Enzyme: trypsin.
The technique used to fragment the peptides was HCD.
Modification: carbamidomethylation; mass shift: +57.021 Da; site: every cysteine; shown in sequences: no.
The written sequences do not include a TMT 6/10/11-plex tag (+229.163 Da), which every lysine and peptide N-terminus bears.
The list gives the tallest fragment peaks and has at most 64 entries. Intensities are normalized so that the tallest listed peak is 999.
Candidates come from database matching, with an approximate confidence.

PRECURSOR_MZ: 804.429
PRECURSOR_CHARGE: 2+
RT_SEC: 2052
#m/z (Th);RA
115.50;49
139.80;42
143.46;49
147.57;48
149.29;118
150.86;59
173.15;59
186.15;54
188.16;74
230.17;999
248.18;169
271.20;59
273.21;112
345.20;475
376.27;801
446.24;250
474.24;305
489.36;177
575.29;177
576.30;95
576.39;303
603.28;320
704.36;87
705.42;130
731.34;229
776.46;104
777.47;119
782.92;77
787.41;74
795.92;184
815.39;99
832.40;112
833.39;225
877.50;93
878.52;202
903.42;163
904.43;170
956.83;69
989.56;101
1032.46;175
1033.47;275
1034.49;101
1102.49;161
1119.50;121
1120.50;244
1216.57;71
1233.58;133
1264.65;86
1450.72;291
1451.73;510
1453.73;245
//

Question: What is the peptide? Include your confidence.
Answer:
* DEEQTAESIK (99%)

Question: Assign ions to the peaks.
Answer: 376.27 [y1]; 489.36 [y2]; 576.39 [y3]; 705.42 [y4]; 776.46 [y5]; 345.20 [b1]; 474.24 [b2]; 603.28 [b3]; 731.34 [b4]; 832.40 [b5]; 903.42 [b6]; 1032.46 [b7]; 1119.50 [b8]; 446.24 [a2]; 575.29 [a3]; 795.92 [precursor-NH3++]; 230.17 [tag ion]; 904.43 [b6 isotope]